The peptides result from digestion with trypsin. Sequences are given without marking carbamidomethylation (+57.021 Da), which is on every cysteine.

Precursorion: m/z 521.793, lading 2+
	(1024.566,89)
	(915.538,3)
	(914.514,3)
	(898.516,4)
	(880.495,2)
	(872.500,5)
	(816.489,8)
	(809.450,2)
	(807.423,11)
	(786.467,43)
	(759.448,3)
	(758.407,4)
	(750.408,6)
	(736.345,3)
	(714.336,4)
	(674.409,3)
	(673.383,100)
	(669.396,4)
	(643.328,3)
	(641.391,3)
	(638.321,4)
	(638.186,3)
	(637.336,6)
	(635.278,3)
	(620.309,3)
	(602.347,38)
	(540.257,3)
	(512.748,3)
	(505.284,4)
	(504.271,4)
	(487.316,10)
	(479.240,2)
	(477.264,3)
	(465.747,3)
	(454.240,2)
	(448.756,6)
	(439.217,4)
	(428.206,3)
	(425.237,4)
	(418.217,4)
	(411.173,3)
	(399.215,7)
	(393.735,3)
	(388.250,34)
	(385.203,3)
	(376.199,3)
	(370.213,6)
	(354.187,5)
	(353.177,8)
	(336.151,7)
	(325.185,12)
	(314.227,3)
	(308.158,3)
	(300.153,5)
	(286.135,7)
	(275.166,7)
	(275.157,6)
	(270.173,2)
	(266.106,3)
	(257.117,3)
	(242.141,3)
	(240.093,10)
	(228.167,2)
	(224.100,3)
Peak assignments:
m/z 240.093: b2-NH3
m/z 257.117: b2
m/z 275.166: y3
m/z 286.135: int ADV
m/z 300.153: int IAD
m/z 353.177: b3-NH3
m/z 370.213: b3
m/z 385.203: int DVIG
m/z 388.250: y4
m/z 393.735: y8²⁺
m/z 428.206: int QIAD
m/z 448.756: y9-H2O²⁺
m/z 487.316: y5
m/z 602.347: y6
m/z 637.336: b6-H2O
m/z 638.321: b6-NH3
m/z 673.383: y7
m/z 750.408: b7-H2O
m/z 786.467: y8
m/z 807.423: b8-H2O
m/z 914.514: y9
Leading candidate: QQIADVIGAK [99%]
Mods: none
Formula: C45H79N13O15
Monoisotopic mass: 1041.5819 Da
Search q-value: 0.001
Measured neutral mass: 1041.571 Da
Residues whose order the peaks leave open: G8-K10